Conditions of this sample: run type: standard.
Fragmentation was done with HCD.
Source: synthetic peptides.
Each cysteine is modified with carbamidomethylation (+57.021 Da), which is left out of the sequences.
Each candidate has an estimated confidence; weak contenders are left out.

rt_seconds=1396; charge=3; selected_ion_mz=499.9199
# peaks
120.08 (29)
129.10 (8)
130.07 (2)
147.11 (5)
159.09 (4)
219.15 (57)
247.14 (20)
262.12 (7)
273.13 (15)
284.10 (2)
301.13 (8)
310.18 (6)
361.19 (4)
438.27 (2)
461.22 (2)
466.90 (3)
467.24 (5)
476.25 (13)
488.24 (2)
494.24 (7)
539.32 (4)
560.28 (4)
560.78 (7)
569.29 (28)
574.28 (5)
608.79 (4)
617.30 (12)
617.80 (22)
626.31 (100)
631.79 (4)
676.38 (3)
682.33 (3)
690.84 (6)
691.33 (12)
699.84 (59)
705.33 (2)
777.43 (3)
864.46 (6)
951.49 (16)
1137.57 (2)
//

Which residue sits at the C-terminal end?
Lysine (K).

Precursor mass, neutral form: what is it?
M = (m/z − 1.00728) × 3 = 1496.738 Da.

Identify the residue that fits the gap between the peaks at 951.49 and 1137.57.
Measured gap 186.08 versus residue mass 186.08: a match to tryptophan (W).

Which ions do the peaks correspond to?
120.08 → Imm-F
129.10 → y1-H2O
147.11 → y1
159.09 → Imm-W
219.15 → a2
247.14 → b2
262.12 → internal-FN
273.13 → internal-NW-CO
301.13 → internal-NW
310.18 → y2
361.19 → b3
438.27 → y3
466.90 → y11(3+)
467.24 → y8-H2O(2+)
476.25 → y8(2+)
494.24 → parent-NH3(3+)
539.32 → y4
560.28 → y9-H2O(2+)
560.78 → y9-NH3(2+)
569.29 → y9(2+)
617.30 → y10-H2O(2+)
617.80 → y10-NH3(2+)
626.31 → y10(2+)
676.38 → y5
690.84 → y11-H2O(2+)
691.33 → y11-NH3(2+)
699.84 → y11(2+)
777.43 → y6
864.46 → y7
951.49 → y8
1137.57 → y9

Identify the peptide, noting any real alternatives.
VFNWSSTHTKYK
Conf.: high, 99%